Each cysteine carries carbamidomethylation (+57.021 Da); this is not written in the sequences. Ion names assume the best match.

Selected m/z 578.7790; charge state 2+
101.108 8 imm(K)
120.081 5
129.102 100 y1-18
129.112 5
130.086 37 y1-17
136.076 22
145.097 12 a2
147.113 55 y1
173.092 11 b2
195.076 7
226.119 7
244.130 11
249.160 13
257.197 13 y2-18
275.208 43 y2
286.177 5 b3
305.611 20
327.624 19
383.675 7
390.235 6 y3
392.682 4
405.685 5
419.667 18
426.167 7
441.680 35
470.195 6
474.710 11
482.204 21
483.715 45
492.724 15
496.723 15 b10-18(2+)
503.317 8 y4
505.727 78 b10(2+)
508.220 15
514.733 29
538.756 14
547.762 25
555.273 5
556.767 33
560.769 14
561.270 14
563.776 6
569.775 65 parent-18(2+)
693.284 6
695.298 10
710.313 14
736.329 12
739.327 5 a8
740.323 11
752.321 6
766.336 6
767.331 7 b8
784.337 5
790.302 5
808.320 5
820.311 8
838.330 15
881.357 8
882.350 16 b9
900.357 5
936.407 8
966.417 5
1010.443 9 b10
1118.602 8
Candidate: TALAGSDIDKK + a calcium ion in place of two protons (+37.947 Da) (site open)
P(correct): 90%
Observed mass: 1155.543 Da

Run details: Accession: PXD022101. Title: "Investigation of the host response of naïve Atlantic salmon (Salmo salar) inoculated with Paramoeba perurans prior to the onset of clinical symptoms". Sample source (organism): Salmo salar. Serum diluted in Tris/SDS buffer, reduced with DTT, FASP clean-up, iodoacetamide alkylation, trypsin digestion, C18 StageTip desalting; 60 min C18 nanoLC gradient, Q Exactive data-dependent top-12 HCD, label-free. The proteins were cleaved with trypsin. The measurements used Q Exactive as the mass spectrometer and HCD for fragmentation.